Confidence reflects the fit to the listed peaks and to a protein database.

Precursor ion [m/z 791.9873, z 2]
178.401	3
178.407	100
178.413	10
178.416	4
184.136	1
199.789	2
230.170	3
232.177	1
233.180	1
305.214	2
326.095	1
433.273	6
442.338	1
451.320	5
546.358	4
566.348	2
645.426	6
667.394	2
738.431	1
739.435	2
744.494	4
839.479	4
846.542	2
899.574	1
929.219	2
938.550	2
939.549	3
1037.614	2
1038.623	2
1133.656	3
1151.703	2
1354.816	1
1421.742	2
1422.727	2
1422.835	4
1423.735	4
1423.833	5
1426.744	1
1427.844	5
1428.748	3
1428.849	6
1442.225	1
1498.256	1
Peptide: [+304.2071]-QLVVTATDK[+304.2071] (99%)
PTMs: a TMTpro tag on the N-terminus and a TMTpro tag on K9 | Molecular formula: C58[13C]14H125N13[15N]4O21 | Calculated monoisotopic mass: 1581.9587 Da | Matched intensity: 19% | Bond coverage: 8 of 8 | From protein: Rho GTPase-activating protein 5 (ARHGAP5, Q13017) | Residues: 267-275 | Organism: Homo sapiens | Neutral mass: 1581.960 Da | Order taken from the database: none
What each peak is:
* 433.27 = b1
* 645.43 = b3
* 451.32 = y1
* 546.36 = b2
* 744.49 = b4
* 839.48 = y5
* 667.39 = y3
* 938.55 = y6
* 305.21 = cleaved tag
* 1038.62 = y7 isotope
* 566.35 = y2
* 1037.61 = y7
* 738.43 = y4

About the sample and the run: The sample analysed here came from Homo sapiens. Conditions of this sample: strain: HCT116; material: cell lysate; extract: soluble fraction after 48-58 °C heat gradient; multiplexed treatments: water control, O-acetyl-ADP-ribose, ADP-ribose, nicotinamide, NAD, AMP (1 mM each). Proteolytic enzyme: trypsin. Setup: Orbitrap Fusion Lumos, HCD.